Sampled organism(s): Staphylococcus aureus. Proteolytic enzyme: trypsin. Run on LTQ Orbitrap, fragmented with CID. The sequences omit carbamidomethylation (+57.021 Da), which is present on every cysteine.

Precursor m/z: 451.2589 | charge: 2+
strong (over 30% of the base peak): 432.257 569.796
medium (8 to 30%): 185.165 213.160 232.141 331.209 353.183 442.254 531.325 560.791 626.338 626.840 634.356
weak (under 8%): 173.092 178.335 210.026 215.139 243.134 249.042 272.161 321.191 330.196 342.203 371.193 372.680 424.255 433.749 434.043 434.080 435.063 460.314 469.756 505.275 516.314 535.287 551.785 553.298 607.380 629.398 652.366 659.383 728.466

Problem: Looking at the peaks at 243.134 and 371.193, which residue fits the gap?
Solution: With a residue mass of 128.059, glutamine (Q) matches the gap of 128.059.

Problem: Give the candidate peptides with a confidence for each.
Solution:
1. ELQVTVGR (0.99)

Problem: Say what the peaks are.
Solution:
232.14,y2
331.21,y3
432.26,y4
531.33,y5
659.38,y6
330.20,y6^2+
243.13,b2
371.19,b3
321.19,y6-18^2+
353.18,b3-18
553.30,b5-18
652.37,b6-18
215.14,a2
442.25,parent-18^2+

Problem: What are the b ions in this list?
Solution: b2 and b3.

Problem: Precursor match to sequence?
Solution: The m/z calculates to 451.2587, so the error is +0.4 ppm.

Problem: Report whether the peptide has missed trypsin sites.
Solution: No missed sites.

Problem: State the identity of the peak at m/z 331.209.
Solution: The signal at m/z 331.209 is annotated y3: the last 3 residues (VGR), charge 1+.